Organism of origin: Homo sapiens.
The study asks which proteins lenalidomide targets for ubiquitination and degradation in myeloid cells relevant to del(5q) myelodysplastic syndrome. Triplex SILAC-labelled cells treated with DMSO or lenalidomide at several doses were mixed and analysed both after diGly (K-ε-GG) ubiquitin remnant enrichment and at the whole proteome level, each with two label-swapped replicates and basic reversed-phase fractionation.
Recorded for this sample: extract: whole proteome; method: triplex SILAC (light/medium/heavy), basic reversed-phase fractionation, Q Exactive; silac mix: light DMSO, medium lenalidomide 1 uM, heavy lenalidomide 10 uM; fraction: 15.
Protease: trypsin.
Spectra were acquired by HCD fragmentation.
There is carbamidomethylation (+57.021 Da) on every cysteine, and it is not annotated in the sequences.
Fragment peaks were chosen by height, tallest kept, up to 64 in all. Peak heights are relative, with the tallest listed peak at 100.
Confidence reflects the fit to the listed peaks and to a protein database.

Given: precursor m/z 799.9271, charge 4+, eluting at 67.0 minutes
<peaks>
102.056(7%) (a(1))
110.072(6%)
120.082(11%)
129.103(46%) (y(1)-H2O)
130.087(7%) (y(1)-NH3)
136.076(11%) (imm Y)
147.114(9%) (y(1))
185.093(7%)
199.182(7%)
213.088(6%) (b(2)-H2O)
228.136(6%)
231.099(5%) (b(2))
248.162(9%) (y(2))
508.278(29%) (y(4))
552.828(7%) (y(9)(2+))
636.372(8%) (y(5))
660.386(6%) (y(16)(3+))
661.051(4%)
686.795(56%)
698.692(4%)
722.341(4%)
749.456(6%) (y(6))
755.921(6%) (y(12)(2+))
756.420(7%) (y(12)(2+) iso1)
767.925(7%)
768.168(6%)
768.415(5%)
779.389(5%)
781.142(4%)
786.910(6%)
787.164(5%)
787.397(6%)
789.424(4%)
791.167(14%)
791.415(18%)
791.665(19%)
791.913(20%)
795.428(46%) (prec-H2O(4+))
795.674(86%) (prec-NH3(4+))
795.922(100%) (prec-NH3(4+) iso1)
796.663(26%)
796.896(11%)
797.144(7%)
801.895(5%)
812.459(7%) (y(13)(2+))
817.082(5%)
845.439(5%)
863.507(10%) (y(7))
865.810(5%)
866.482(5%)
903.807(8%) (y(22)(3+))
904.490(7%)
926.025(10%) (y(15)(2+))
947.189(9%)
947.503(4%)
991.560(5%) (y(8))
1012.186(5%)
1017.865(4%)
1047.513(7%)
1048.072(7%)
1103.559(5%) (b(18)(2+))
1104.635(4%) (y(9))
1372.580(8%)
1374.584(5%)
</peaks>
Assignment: ETEKDCLNLDKNLIKYDLQNLKPYTK
Estimated confidence: very strong
Could also be: none
Error: +9.6 ppm
Explained intensity: 56%
Backbone bonds with an ion: 14 of 25
Protein match: Receptor-type tyrosine-protein phosphatase C (PTPRC, P08575)
Stretches of unproven order: E1-T2, E3-K4, D5-D10, N12-L13, K15-D17, P23-Y24